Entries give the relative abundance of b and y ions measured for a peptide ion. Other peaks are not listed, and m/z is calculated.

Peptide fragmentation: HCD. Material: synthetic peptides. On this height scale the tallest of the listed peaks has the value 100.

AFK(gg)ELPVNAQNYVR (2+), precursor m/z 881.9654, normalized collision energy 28
175.119	3	y_1
274.187	1	y_2
437.251	2	y_3
461.251	16	b_3
530.780	1	y_9^2+
551.294	3	y_4
587.322	2	y_10^2+
590.293	9	b_4
679.352	3	y_5
703.377	21	b_5
750.389	5	y_6
772.913	10	y_12^2+
846.447	2	y_13^2+
864.432	9	y_7
899.499	2	b_7
963.501	3	y_8
1060.553	100	y_9
1173.637	22	y_10
1302.680	20	y_11
1544.818	1	y_12

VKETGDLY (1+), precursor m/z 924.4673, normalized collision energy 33
228.171	67	b_2
295.165	26	y_2
357.213	78	b_3
458.261	37	b_4
515.282	28	b_5
568.261	27	y_5
630.309	98	b_6
697.304	16	y_6
743.393	100	b_7
825.399	58	y_7

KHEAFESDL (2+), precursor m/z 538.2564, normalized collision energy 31
132.102	74	y_1
247.129	71	y_2
266.161	30	b_2
307.158	7	b_5^2+
334.161	17	y_3
371.680	39	b_6^2+
395.204	26	b_3
415.196	22	b_7^2+
463.203	5	y_4
466.241	24	b_4
472.709	100	b_8^2+
474.209	3	y_8^2+
613.309	40	b_5
742.352	49	b_6
829.384	35	b_7
944.411	78	b_8

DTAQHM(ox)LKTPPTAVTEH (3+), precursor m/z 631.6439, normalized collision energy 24
156.077	35	y_1
217.082	7	b_2
285.119	2	y_2
377.690	2	y_7^2+
386.167	5	y_3
426.217	100	y_8^2+
471.229	7	b_8^2+
476.740	12	y_9^2+
521.753	35	b_9^2+
556.273	2	y_5
570.279	12	b_10^2+
670.848	5	y_12^2+
700.272	2	b_6
704.848	2	b_13^2+
739.377	12	y_13^2+
754.373	23	y_7
803.406	2	y_14^2+
813.356	9	b_7
838.925	12	y_15^2+
851.426	21	y_8
869.427	19	b_16^2+
941.451	9	b_8
952.473	7	y_9
1042.499	12	b_9

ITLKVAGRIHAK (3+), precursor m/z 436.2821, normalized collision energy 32
147.113	22	y_1
215.139	30	b_2
218.150	24	y_2
355.209	6	y_3
376.730	8	y_7^2+
426.264	37	y_8^2+
468.293	4	y_4
490.312	80	y_9^2+
545.348	5	b_10^2+
546.854	37	y_10^2+
555.386	2	b_5
597.378	46	y_11^2+
681.415	21	y_6
752.453	83	y_7
851.521	100	y_8
979.616	20	y_9

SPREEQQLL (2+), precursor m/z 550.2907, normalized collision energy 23
132.102	8	y_1
245.186	29	y_2
341.193	2	b_3
364.172	5	b_6^2+
373.245	4	y_3
428.201	87	b_7^2+
484.743	77	b_8^2+
599.278	6	b_5
727.337	20	b_6
855.396	100	b_7
968.480	18	b_8

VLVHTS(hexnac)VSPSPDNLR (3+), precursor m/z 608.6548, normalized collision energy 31
175.119	13	y_1
213.160	33	b_2
307.666	13	y_5^2+
312.228	3	b_3
399.709	22	y_7^2+
402.246	29	y_3
443.225	3	y_8^2+
449.287	44	b_4
517.273	3	y_4
550.335	33	b_5
614.326	54	y_5
637.815	3	y_10^2+
701.358	20	y_6
798.410	100	y_7
885.442	98	y_8
984.511	38	y_9

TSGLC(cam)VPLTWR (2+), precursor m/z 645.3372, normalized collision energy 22
175.119	3	y_1
189.087	7	b_2
246.108	13	b_3
359.193	18	b_4
361.198	5	y_2
462.246	5	y_3
466.245	7	y_7^2+
519.223	10	b_5
522.787	4	y_8^2+
551.297	9	y_9^2+
575.330	2	y_4
594.813	4	y_10^2+
618.292	23	b_6
672.383	100	y_5
771.451	25	y_6
828.428	2	b_8
929.476	2	b_9
931.482	54	y_7
1044.566	3	y_8
1101.587	10	y_9

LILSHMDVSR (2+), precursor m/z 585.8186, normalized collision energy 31
175.119	16	y_1
227.175	72	b_2
262.151	6	y_2
340.259	9	b_3
361.219	25	y_3
372.677	59	y_6^2+
416.193	55	y_7^2+
427.292	4	b_4
472.735	94	y_8^2+
476.246	18	y_4
529.277	25	y_9^2+
564.350	3	b_5
607.287	52	y_5
695.391	2	b_6
744.346	65	y_6
810.418	7	b_7
831.378	90	y_7
909.486	3	b_8
944.462	100	y_8
996.518	1	b_9
1057.546	5	y_9

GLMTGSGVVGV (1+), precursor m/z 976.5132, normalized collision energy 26
274.176	14	y_3
517.298	10	y_6
574.320	15	y_7
604.276	21	b_7
675.367	61	y_8
703.344	100	b_8
802.413	69	b_9
806.408	14	y_9
859.434	27	b_10

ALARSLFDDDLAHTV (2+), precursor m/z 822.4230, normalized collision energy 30
110.071	93	H immonium
185.128	6	b_2
219.134	8	y_2
356.193	40	y_3
412.267	5	b_4
427.230	9	y_4
540.314	6	y_5
552.770	10	b_10^2+
655.341	4	y_6
713.360	45	b_13^2+
759.451	6	b_7
763.884	42	b_14^2+
874.478	17	b_8
989.505	13	b_9
1104.532	36	b_10
1217.616	19	b_11
1288.653	100	b_12